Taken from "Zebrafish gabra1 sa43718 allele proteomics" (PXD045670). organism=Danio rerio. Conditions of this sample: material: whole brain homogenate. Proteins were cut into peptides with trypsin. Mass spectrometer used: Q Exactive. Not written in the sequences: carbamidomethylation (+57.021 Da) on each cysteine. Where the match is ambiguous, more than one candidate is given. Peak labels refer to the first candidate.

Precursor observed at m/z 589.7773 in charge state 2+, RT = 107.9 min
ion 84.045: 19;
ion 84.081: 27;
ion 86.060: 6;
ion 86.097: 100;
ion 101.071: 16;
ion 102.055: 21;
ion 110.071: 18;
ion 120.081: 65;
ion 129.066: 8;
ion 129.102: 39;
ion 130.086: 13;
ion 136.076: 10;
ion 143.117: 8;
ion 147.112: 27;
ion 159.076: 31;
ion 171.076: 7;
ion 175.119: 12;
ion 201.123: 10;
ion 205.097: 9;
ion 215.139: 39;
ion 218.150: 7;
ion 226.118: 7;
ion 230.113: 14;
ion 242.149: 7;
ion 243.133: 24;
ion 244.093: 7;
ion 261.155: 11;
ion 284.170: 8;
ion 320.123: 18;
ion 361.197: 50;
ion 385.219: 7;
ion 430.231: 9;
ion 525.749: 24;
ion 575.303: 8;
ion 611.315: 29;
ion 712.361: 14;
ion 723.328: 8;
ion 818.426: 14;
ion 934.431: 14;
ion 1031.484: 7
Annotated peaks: {"84.045": "imm. E-H2O", "84.081": "imm. K-NH3", "102.055": "imm. E", "110.071": "imm. H", "120.081": "imm. F", "129.102": "y1-H2O", "130.086": "y1-NH3", "147.112": "y1", "205.097": "b2", "284.170": "y2", "320.123": "b3", "385.219": "y3", "611.315": "y5", "712.361": "y6", "1031.484": "y9"}
Proposed peptide: FGDFTPETHK
Est. probability: 0.99
Could also be: n/a
PTMs: none | Elemental formula: C54H75N13O17 | Calculated monoisotopic mass: 1177.5404 Da | Precursor error: -0.3 ppm | Matched intensity: 42% | From protein: Ezrin a (ezra, Q503E6) | Position in protein: 134-143 | Neutral mass: 1177.540 Da